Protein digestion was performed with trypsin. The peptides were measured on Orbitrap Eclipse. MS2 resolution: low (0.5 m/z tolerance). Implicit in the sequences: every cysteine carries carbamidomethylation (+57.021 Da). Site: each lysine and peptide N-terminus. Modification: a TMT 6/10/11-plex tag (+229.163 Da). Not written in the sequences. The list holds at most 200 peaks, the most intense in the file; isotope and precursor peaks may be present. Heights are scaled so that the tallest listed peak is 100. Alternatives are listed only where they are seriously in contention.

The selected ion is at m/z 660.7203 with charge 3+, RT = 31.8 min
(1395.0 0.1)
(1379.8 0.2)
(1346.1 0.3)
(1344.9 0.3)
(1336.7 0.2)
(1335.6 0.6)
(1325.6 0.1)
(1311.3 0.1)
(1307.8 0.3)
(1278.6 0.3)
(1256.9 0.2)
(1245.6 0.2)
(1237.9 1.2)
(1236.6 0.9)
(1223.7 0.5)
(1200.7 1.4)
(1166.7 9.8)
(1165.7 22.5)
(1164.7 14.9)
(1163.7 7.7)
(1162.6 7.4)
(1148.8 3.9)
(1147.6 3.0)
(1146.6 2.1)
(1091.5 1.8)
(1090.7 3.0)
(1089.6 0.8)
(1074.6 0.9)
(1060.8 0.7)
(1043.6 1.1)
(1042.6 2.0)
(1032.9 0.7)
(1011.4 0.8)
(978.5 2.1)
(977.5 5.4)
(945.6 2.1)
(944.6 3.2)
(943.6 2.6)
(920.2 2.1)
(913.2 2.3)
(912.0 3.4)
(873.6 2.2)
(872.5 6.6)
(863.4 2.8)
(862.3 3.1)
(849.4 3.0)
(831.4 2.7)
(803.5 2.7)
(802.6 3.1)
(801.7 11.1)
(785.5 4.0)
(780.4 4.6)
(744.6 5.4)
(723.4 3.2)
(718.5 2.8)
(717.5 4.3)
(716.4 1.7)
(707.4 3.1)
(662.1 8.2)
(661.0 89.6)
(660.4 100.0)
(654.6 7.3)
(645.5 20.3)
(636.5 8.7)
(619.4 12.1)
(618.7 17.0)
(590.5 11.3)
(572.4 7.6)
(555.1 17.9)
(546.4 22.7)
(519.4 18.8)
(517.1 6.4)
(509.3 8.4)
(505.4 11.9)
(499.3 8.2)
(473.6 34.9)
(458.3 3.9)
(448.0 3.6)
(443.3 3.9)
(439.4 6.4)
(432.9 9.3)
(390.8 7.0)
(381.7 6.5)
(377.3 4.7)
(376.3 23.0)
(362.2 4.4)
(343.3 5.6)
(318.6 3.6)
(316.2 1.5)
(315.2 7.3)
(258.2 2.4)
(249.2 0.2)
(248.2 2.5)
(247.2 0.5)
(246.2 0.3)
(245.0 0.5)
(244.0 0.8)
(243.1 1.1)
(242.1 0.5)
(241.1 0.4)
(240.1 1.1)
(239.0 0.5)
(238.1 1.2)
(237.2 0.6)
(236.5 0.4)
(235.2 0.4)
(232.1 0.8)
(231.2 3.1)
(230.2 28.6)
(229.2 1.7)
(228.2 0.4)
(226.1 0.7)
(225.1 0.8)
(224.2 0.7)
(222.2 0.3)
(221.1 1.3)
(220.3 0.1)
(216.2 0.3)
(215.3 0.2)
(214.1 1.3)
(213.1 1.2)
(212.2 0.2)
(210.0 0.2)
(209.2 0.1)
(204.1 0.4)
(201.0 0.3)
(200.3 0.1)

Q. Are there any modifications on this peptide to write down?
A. Negative.

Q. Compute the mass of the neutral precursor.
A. The m/z less the proton mass (1.00728), all multiplied by 3, is 1979.139 Da.

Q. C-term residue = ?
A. Lysine, written K.

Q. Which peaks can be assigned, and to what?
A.
- 376.3: y1
- 546.4: y3
- 645.5: y4
- 519.4: b8²⁺
- 555.1: b9²⁺
- 618.7: b11²⁺
- 590.5: b10²⁺
- 801.7: y6
- 636.5: b4
- 499.3: b3
- 315.2: a1
- 390.8: b6²⁺
- 872.5: y7
- 439.4: b7²⁺
- 343.3: b1
- 744.6: y5
- 377.3: y1+i
- 780.4: b6
- 362.2: b5²⁺
- 318.6: b4²⁺
- 723.4: b5
- 802.6: y6+i
- 943.6: y8
- 873.6: y7+i
- 1200.7: y10
- 1236.6: b11

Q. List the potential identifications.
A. IGVHSGPCAAGVVGIK
Confidence: 99%
Alternatives: none in contention

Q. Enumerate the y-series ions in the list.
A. y1, y3, y4, y5, y6, y7, y8 and y10.

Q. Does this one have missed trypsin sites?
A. No site was missed.

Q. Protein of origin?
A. Guanylyl cyclase C (Gucy2c, Q3UWA6), residues 920 to 935.

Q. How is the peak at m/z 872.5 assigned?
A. For m/z 872.5, the assignment is y7: the last 7 residues (AGVVGIK), charge 1+.